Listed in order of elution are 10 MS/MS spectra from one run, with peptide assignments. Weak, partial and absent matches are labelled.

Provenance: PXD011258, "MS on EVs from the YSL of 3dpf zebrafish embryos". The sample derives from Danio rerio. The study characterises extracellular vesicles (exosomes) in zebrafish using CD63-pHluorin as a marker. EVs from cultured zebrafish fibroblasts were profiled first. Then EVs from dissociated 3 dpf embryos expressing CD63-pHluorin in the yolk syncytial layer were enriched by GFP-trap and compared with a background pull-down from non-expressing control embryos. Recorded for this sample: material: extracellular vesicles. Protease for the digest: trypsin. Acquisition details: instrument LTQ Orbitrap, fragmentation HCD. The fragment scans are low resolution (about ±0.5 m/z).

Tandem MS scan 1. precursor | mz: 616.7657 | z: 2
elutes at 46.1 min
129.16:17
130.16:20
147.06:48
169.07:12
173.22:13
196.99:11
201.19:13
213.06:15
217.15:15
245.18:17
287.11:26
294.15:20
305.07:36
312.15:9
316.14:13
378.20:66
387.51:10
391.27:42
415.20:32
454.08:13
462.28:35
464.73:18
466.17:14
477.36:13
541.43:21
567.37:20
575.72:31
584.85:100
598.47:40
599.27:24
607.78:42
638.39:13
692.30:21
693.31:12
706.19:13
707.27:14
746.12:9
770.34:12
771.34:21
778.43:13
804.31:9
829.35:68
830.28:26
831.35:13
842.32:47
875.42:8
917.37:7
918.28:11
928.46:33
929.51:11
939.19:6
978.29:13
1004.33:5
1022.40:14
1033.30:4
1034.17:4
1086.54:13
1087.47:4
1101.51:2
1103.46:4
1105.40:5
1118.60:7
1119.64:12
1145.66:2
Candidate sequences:
#1 [+42.0106]-DM[+15.9949]VHDDAPFK (confidence 0.75)
Observed mass: 1231.517 Da
Ion assignments: y1-H2O at 129.16; a1 or y1-NH3 at 130.16; y1 at 147.06; b2-H2O at 287.11; y2 at 294.15; b2 at 305.07; y3 at 391.27; y7(2+) at 415.20; y4 at 462.28; y8(2+) at 464.73; prec-H2O(2+) at 607.78; y6 at 692.30; y6 iso1 at 693.31; b6 at 771.34; y7 at 829.35; y7 iso1 at 830.28; b7 at 842.32; y8 at 928.46; y8 iso1 at 929.51; b8 at 939.19; b9 at 1086.54; b9 iso1 at 1087.47

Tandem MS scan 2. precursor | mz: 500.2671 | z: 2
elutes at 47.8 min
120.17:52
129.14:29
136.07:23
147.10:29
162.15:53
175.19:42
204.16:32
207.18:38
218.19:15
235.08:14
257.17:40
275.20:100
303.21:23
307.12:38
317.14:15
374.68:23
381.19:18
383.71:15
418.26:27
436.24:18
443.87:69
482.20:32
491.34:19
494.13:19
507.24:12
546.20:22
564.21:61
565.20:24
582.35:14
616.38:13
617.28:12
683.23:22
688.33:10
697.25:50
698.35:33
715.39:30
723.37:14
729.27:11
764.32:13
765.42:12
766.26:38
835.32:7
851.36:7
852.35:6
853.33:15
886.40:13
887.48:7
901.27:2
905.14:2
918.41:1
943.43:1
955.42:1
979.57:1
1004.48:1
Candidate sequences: no peptide assigned
Observed mass: 998.520 Da

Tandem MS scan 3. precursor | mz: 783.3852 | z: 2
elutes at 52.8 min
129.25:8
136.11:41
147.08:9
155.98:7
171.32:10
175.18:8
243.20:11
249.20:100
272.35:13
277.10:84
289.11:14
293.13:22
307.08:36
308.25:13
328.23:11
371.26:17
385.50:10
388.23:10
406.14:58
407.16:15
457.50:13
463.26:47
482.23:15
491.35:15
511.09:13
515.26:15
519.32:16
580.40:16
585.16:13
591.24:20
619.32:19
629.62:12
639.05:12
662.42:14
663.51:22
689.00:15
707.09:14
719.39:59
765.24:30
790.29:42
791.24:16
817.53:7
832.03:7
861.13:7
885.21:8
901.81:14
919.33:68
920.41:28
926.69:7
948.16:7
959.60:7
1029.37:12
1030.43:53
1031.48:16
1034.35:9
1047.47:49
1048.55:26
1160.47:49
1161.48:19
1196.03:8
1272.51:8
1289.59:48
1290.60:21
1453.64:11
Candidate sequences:
#1 IYELQEAGAQGVC[+57.0215]K (confidence 0.99)
Elemental formula: C67H108N18O23S
Theoretical neutral mass: 1564.7555 Da
Backbone bonds with an ion: 11 of 13
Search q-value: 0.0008
Protein match: Vitellogenin 2 (vtg2, Q1MTC4)
Observed mass: 1564.756 Da
Termini: one end was not made by the enzyme
Ion assignments: Imm-Y at 136.11; y1 at 147.08; a2 at 249.20; b2 at 277.10; y2-H2O at 289.11; y2 at 307.08; b3-H2O or y3-H2O at 388.23; y3 or b3 at 406.14; y4 at 463.26; y10-H2O(2+) at 515.26; b4 at 519.32; y5 at 591.24; a5 at 619.32; y6 at 662.42; y7 at 719.39; y8 at 790.29; y8 iso1 at 791.24; y9 at 919.33; y9 iso1 at 920.41; y10-H2O at 1029.37; y10-NH3 at 1030.43; y10-NH3 iso1 at 1031.48; y10 at 1047.47; y10 iso1 at 1048.55; y11 at 1160.47; y11 iso1 at 1161.48; y12-NH3 at 1272.51; y12 at 1289.59; y12 iso1 at 1290.60

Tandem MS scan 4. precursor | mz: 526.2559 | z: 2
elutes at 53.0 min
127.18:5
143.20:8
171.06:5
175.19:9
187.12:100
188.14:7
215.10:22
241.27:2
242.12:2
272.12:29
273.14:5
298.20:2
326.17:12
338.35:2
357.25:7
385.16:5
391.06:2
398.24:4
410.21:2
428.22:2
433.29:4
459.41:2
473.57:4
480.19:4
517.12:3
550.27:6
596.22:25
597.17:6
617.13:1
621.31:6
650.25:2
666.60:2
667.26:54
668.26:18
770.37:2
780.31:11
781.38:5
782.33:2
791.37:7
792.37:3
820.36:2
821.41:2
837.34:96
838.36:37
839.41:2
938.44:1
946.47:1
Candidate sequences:
#1 DVGLAYT[+27.9949]ER (confidence 0.85)
Elemental formula: C45H70N12O17
Theoretical neutral mass: 1050.4982 Da
Backbone bonds with an ion: 6 of 8
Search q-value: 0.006
Observed mass: 1050.497 Da
Ion assignments: y1 at 175.19; a2 at 187.12; b2 at 215.10; b3 at 272.12; a4 at 357.25; b4 at 385.16; y7-H2O(2+) at 410.21; y3 at 433.29; y4 at 596.22; y4 iso1 at 597.17; y5-NH3 at 650.25; y5 at 667.26; y5 iso1 at 668.26; y6 at 780.31; y6 iso1 at 781.38; y7-NH3 at 820.36; y7 at 837.34; y7 iso1 at 838.36

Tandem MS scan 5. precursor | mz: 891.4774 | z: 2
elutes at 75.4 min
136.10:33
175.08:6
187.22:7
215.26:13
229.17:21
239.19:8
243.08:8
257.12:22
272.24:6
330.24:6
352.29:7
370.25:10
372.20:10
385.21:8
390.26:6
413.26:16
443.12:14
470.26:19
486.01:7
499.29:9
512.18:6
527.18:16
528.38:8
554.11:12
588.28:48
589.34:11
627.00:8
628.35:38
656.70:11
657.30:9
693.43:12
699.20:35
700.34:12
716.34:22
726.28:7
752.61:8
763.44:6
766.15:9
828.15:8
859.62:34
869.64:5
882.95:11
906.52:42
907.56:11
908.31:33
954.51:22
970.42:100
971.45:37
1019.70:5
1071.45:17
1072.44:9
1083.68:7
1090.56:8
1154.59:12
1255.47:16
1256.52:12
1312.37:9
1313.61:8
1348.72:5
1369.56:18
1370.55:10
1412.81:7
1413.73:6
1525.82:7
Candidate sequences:
#1 [+42.0106]-TIIEEAIPM[+15.9949]ATGPKPR (confidence 0.85)
Elemental formula: C78H132N20O25S
Theoretical neutral mass: 1780.9393 Da
Backbone bonds with an ion: 10 of 15
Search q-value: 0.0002
Observed mass: 1780.940 Da
Ion assignments: y1 at 175.08; a2 at 229.17; b2-H2O at 239.19; b2 at 257.12; y2 at 272.24; b3-H2O at 352.29; b3 at 370.25; y9(2+) at 486.01; b4 at 499.29; y5 at 554.11; b5 at 628.35; b6 at 699.20; b6 iso1 at 700.34; y7 at 726.28; y14(2+) at 763.44; y9 at 970.42; y9 iso1 at 971.45; y10 at 1083.68; y11 at 1154.59; y13 at 1412.81; y13 iso1 at 1413.73; y14 at 1525.82

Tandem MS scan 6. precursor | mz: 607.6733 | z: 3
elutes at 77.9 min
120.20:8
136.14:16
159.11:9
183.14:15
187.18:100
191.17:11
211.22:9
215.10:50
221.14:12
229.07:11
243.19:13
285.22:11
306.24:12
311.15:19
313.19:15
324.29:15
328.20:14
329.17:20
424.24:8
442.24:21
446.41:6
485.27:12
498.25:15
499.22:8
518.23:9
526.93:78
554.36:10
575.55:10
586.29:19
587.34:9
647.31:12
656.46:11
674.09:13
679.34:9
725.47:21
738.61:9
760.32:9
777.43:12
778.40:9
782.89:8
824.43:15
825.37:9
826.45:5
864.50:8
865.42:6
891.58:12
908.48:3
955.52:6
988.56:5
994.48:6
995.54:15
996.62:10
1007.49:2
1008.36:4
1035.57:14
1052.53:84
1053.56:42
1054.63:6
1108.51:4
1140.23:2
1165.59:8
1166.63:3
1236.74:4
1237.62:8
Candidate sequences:
#1 TIIEQALPMVNGPK[+57.0215]PR (confidence 0.30)
Observed mass: 1819.998 Da
Ion assignments: a2 at 187.18; b2 at 215.10; y3(2+) or b4(2+) at 229.07; y5(2+) at 306.24; b3 at 328.20; y9(2+) at 526.93; y4 at 554.36; b6 at 656.46; y6 at 725.47; y7 at 824.43; y7 iso1 at 825.37; y8 at 955.52; y9 at 1052.53; y9 iso1 at 1053.56; y10 at 1165.59; y10 iso1 at 1166.63; y11 at 1236.74

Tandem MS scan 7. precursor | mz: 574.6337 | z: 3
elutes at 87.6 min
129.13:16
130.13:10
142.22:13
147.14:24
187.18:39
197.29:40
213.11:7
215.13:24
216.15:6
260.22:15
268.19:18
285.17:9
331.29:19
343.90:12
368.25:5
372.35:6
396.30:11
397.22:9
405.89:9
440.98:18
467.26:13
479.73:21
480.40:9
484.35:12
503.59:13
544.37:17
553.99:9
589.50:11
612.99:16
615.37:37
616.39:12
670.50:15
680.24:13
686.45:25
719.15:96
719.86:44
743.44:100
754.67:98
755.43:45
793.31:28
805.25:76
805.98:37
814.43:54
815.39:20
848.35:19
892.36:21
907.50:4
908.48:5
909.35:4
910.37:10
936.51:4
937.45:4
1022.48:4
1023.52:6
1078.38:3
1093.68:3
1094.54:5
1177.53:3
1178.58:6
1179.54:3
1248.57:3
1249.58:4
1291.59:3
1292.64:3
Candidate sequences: none found
Observed mass: 1720.879 Da

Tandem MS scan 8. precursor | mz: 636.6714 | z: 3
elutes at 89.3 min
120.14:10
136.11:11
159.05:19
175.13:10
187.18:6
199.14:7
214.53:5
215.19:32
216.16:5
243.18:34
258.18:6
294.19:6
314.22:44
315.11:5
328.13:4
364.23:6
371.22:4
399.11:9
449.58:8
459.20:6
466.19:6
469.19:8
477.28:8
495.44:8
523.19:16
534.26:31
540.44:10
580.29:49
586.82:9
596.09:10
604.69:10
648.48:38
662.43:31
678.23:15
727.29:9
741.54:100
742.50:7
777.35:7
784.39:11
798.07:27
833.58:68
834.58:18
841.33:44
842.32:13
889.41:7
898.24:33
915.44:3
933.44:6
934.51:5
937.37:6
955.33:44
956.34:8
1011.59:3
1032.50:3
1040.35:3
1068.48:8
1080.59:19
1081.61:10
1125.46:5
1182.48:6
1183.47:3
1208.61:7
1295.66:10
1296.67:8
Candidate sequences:
#1 IEAIWSQFK[+27.9949]DKPVYR (confidence 0.90)
Elemental formula: C90H134N22O24
Theoretical neutral mass: 1906.9941 Da
Backbone bonds with an ion: 12 of 14
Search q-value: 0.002
Observed mass: 1906.992 Da
Ion assignments: Imm-F at 120.14; Imm-Y at 136.11; Imm-W at 159.05; y1 at 175.13; a2 at 215.19; b2 at 243.18; b3 at 314.22; y4 at 534.26; y9(2+) at 604.69; y10(2+) at 648.48; y5 at 662.43; b12-H2O(2+) at 727.29; y11(2+) at 741.54; y6 at 777.35; y12(2+) at 798.07; y13(2+) at 833.58; y14(2+) at 898.24; y7-H2O at 915.44; y7 at 933.44; y7 iso1 at 934.51; y8 at 1080.59; y8 iso1 at 1081.61; y9 at 1208.61; y10 at 1295.66; y10 iso1 at 1296.67

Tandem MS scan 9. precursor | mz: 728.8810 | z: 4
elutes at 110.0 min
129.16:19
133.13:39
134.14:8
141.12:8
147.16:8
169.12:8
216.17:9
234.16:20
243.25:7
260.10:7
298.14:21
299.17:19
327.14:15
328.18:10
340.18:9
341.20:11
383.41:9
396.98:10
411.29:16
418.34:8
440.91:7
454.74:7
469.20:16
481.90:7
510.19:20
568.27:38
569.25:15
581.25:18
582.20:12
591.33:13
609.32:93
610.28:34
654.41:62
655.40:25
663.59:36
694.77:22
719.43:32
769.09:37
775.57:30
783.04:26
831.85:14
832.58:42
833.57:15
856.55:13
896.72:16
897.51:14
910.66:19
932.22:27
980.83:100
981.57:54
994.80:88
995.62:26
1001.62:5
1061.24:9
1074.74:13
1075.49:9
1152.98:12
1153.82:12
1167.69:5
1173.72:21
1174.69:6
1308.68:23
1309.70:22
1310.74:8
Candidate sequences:
#1 [+42.0106]-HC[+57.0215]VAVPSC[+57.0215]PAELLKPIHEITAEAISK (confidence 0.70)
Observed mass: 2911.495 Da
Ion assignments: y1-H2O at 129.16; y1 at 147.16; y2-H2O at 216.17; y2 at 234.16; b2 at 340.18; a3 at 411.29; y4 at 418.34; b4 at 510.19; b15(3+) at 568.27; b5-H2O at 591.33; b5 at 609.32; b5 iso1 at 610.28; y18(3+) at 654.41; y7 at 719.43; y21(3+) at 769.09; y14(2+) at 775.57; y8 at 832.58; y8 iso1 at 833.57; y16(2+) at 896.72; y17(2+) at 932.22; y18(2+) at 980.83; y21(2+) at 1152.98; y12 at 1308.68; y12 iso1 at 1309.70

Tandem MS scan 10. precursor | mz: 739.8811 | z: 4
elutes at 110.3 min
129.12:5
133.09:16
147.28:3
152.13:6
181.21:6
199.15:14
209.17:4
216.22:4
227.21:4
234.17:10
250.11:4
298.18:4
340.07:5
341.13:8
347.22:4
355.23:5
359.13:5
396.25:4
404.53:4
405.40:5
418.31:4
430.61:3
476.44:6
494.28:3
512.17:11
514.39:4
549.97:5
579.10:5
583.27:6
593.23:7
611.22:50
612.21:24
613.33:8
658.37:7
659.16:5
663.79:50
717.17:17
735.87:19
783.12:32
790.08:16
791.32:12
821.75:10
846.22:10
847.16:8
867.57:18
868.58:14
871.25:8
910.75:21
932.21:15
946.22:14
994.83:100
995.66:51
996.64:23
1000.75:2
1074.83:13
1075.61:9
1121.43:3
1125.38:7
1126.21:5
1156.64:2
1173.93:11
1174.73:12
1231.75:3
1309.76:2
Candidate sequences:
#1 [+42.0106]-HC[+57.0215]TAVPTC[+57.0215]PAELLRPIHEIATEAISK (confidence 0.85)
Elemental formula: C128H210N36O40S2
Theoretical neutral mass: 2955.4946 Da
Backbone bonds with an ion: 14 of 25
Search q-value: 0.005
Protein match: Vitellogenin 5 precursor (vtg5, A0A8M1N6R0)
Observed mass: 2955.495 Da
Ion assignments: y1-H2O at 129.12; y1 at 147.28; a1 at 152.13; y2-H2O at 216.22; y2 at 234.17; b2 at 340.07; y3 at 347.22; b7(2+) at 405.40; y4 at 418.31; b4-H2O at 494.28; b4 at 512.17; y10(2+) at 549.97; a5 at 583.27; b5-H2O at 593.23; b5 at 611.22; b5 iso1 at 612.21; y18(3+) at 663.79; y21(3+) at 783.12; y15(2+) at 846.22; y16(2+) at 910.75; y17(2+) at 946.22; y18(2+) at 994.83; y19(2+) at 1074.83; y20(2+) at 1125.38; y21(2+) at 1173.93